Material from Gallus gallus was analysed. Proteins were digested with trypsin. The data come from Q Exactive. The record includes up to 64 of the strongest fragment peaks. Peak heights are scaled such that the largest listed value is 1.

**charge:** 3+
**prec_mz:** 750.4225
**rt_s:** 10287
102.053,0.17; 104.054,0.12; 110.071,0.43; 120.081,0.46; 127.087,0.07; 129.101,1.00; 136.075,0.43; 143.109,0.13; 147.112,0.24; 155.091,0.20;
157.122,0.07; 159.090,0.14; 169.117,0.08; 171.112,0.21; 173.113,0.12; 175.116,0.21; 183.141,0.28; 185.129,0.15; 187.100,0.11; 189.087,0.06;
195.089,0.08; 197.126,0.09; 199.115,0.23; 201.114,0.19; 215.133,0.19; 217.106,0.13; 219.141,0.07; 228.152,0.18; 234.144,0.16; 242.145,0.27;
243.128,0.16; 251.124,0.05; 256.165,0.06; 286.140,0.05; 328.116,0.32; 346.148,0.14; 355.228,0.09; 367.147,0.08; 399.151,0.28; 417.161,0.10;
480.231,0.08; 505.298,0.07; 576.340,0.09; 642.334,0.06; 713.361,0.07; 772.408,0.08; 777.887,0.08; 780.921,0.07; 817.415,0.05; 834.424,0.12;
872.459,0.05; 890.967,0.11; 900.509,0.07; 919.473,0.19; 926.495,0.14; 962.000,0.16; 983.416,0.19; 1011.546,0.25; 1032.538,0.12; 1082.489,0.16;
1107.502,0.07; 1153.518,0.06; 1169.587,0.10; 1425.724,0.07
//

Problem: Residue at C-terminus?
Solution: K, that is, lysine.

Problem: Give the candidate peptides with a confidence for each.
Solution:
1) KVVAALIEAANHIDDIAGTLSK, 99%

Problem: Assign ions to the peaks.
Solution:
- Imm-H, 110.071
- y1-H2O, 129.101
- y1, 147.112
- y2, 234.144
- internal-AAL, 256.165
- y5, 505.298
- y6, 576.340
- y12^2, 642.334
- y14^2, 713.361
- b15-NH3^2, 772.408
- y15^2, 777.887
- b15^2, 780.921
- y16^2, 834.424
- y17^2, 890.967
- y9, 919.473
- y18^2, 926.495
- y19^2, 962.000
- y20^2, 1011.546
- y10, 1032.538
- y14, 1425.724

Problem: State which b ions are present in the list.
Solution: b15.